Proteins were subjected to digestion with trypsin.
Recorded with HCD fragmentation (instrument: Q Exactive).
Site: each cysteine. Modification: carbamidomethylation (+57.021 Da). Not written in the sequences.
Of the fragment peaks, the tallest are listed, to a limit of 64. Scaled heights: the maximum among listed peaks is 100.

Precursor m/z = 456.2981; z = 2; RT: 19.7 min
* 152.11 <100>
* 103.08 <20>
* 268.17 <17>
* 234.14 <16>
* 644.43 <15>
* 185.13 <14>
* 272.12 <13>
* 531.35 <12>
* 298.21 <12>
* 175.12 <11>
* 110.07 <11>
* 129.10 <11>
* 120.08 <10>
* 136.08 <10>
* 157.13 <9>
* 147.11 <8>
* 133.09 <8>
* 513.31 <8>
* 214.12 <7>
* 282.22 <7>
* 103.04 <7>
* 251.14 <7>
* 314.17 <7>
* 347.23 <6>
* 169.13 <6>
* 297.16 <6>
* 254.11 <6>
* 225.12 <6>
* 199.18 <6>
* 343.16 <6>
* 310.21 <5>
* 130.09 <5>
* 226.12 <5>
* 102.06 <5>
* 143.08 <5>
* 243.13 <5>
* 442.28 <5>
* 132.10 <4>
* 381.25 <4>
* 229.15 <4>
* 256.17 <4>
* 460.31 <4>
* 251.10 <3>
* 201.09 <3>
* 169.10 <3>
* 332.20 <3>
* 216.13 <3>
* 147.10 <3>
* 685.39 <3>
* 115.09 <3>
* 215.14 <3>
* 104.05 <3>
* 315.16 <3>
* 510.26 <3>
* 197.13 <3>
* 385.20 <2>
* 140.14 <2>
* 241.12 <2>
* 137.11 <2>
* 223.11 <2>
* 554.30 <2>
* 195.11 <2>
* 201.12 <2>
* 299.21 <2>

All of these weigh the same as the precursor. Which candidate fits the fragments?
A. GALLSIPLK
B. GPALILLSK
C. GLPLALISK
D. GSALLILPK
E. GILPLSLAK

It's C: GLPLALISK. For the b and y ions, the match counts are 1 for A, 5 for B, 8 for C, 1 for D and 3 for E.

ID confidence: confident, 99%
Assigned peaks: 147.11 (y_1); 234.14 (y_2); 347.23 (y_3); 460.31 (y_4); 531.35 (y_5); 644.43 (y_6); 268.17 (b_3); 381.25 (b_4); 129.10 (y_1-H2O); 130.09 (y_1-NH3); 216.13 (y_2-H2O)